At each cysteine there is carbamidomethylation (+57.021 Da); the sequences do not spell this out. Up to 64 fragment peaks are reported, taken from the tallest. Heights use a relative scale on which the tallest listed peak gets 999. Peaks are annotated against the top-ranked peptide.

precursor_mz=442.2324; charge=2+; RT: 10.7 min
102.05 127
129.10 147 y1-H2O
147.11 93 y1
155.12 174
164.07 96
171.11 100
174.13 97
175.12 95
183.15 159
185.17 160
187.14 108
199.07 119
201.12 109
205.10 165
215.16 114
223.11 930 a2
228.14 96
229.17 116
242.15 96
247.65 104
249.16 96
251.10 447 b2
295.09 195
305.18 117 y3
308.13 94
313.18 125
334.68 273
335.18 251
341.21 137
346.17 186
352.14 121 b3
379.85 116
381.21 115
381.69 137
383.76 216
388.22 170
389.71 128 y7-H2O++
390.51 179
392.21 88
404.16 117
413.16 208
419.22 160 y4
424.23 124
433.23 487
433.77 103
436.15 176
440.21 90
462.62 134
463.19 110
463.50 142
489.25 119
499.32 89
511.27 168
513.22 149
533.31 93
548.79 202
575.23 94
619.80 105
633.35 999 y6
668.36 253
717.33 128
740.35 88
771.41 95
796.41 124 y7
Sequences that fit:
1) SYTLNGTK, probable
Formula: C38H62N10O14
Theoretical neutral mass: 882.4447 Da
Mass error: +6.3 ppm
Matched intensity: 30%
Cleavages seen: 6 of 7
From protein: Glutaryl-CoA dehydrogenase, mitochondrial (GCDH, Q92947)
Measured neutral mass: 882.450 Da
Residues whose order the peaks leave open: G6-T7

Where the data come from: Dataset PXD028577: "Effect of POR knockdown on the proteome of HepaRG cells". The sample was taken from Homo sapiens. Proteomic effects of CRISPR/Cas9-mediated POR knockdown in the human hepatic cell line HepaRG were studied. Two independent POR knockdown lines were compared with a vector control line using label-free LC-MS/MS, with three biological replicates each. Recorded for this sample: strain: HepaRG; material: differentiated HepaRG cells; genotype: vector control. Cleaved with trypsin. Acquisition was done on 6550 iFunnel Q-TOF LC/MS.